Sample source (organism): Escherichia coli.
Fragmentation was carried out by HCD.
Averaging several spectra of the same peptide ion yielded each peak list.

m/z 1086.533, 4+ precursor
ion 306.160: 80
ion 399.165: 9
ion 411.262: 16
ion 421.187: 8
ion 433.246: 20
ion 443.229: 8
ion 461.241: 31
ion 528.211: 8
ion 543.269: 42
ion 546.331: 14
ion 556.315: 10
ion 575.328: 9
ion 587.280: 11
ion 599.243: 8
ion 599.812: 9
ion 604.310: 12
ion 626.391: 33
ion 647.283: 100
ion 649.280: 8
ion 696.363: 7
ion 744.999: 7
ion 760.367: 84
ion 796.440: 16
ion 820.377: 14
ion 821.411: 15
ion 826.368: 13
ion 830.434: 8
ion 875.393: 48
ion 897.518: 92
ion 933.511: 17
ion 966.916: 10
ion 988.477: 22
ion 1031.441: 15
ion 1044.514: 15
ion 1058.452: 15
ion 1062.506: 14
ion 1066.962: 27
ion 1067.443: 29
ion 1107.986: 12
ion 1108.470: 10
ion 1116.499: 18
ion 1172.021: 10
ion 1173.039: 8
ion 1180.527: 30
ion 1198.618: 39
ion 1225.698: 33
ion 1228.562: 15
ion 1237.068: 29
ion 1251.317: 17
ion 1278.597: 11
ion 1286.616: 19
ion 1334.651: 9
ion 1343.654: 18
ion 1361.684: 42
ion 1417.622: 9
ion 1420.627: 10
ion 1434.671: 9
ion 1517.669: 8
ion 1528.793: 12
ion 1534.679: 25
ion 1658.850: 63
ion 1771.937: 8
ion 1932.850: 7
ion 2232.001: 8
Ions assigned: y2 (306.160), y3 (421.187), y5 (647.283), y6 (760.367), y7 (875.393), y8 (988.477), y9^2 (543.269), y10 (1198.618), y10^2 (599.812), y11 (1361.684), y14 (1658.850), y15 (1771.937), b6 (604.310), b13 (1420.627), b14 (1534.679), b17 (1932.850), b17^2 (966.916), b18^2 (1031.441), b19^2 (1066.962), b20 (2232.001), b20^2 (1116.499), b21^2 (1180.527), b22^2 (1237.068), y14-NH3^2 (821.411), b6-NH3 (587.280), b19-NH3^2 (1058.452), b20-NH3^2 (1107.986), b21-NH3^2 (1172.021), b22-NH3^2 (1228.562), int PWD (399.165), int LPSL (411.262), int PSLY (461.241), int PWDE (528.211), int PWDEA (599.243), b20-NH3^2 M+1 (1108.470)
Suggested sequence: FSAANIWYGHGTDNPWDEAVQLVLPSLYLPLDIPEDMR - 99%
Chemical formula: C200H292N48O59S
Matched intensity: 65%